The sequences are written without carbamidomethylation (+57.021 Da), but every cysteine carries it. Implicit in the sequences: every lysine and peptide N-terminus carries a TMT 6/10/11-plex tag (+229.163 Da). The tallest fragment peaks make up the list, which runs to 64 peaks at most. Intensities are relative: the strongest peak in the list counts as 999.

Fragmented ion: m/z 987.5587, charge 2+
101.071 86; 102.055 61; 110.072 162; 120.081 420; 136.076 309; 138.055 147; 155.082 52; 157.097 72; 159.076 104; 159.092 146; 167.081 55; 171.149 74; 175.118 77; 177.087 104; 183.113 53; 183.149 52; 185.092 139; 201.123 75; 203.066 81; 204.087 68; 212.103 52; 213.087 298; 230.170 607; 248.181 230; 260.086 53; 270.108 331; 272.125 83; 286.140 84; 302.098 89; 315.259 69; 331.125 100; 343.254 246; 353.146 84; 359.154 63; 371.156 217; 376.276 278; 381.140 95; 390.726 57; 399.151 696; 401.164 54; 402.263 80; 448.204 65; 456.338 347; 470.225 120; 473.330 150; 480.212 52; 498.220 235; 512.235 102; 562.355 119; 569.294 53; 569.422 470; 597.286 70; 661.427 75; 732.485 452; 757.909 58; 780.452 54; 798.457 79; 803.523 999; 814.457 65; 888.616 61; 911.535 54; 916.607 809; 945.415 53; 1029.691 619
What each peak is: 177.087 (y2 +SA), 448.204 (y5 +VGD), 945.415 (y10), 343.254 (b1 +L), 456.338 (b2 +L), 569.422 (b3 +I), 732.485 (b4 +Y), 803.523 (b5 +A), 916.607 (b6 +I), 1029.691 (b7 +L), 159.076 (y2-H2O), 331.125 (y4-H2O), 315.259 (a1), 888.616 (a6), 157.097 (VG internal), 185.092 (PD-CO internal), 203.066 (DS internal), 213.087 (PD internal), 260.086 (GDS internal), 270.108 (PDG internal), 272.125 (VGD internal), 286.140 (GEV internal), 302.098 (DGE internal), 359.154 (VGDS internal), 399.151 (PDGE internal), 401.164 (DGEV internal), 498.220 (PDGEV internal), 597.286 (PDGEVV internal), 102.055 (Imm-E), 136.076 (Imm-Y), 230.170 (tag ion)
Best candidate: LLIYAILPDGEVVGDSA (99%)
PTMs: only the fixed ones | Elemental formula: C88[13C]4H149N18[15N]O28 | Share of listed intensity explained: 69% | Protein's organism: Bos taurus | Termini: one end was not made by the enzyme

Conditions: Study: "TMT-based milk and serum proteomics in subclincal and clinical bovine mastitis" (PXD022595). Sample organism: Bos taurus. Naturally occurring bovine mastitis was studied by quantifying milk and serum proteome changes in healthy cows, cows with subclinical mastitis and cows with clinical mastitis. Samples from individual cows were TMT sixplex labelled together with a pooled internal standard and analysed by shotgun LC-MS/MS; these runs are the serum sets. Conditions of this sample: material: serum. The protein sample was treated with trypsin for digestion. These spectra were measured on Q Exactive.